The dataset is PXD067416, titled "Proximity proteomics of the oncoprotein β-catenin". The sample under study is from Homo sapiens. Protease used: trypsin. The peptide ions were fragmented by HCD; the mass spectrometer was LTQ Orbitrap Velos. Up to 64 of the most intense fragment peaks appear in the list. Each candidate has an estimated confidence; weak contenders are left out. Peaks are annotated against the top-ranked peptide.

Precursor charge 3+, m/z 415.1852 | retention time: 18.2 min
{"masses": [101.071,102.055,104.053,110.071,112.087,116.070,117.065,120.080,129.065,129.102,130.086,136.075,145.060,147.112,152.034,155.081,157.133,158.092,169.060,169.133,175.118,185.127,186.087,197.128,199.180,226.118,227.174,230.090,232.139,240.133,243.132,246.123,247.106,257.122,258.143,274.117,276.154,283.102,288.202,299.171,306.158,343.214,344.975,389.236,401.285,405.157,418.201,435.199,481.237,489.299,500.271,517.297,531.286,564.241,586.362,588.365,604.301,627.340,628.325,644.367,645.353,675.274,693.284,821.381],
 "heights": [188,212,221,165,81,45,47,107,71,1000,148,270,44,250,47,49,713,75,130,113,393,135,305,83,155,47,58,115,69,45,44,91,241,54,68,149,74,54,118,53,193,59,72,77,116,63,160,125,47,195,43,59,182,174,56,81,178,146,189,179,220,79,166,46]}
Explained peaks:
| m/z | ion |
|---|---|
| 101.071 | a1 |
| 102.055 | imm E |
| 104.053 | imm M |
| 112.087 | imm R-NH3 |
| 136.075 | imm Y |
| 158.092 | y1-NH3 |
| 175.118 | y1 |
| 274.117 | b2-H2O |
| 306.158 | y2 |
| 405.157 | b3-H2O |
| 435.199 | y3 |
| 564.241 | y4 |
| 675.274 | y5-H2O |
| 693.284 | y5 |
| 821.381 | y6 |
Best hit: QYMKEEEMR
Confidence in the match: 0.99
Modified residues: none
Theoretical neutral mass: 1242.5373 Da
Share of listed intensity explained: 26%
Backbone bonds with an ion: 6 of 8
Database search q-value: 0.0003
From protein: Centrosome-associated protein 350 (CEP350, Q5VT06)
Position in protein: 1686-1694
Taxon: Homo sapiens
Order not shown by the fragments: Q1-M3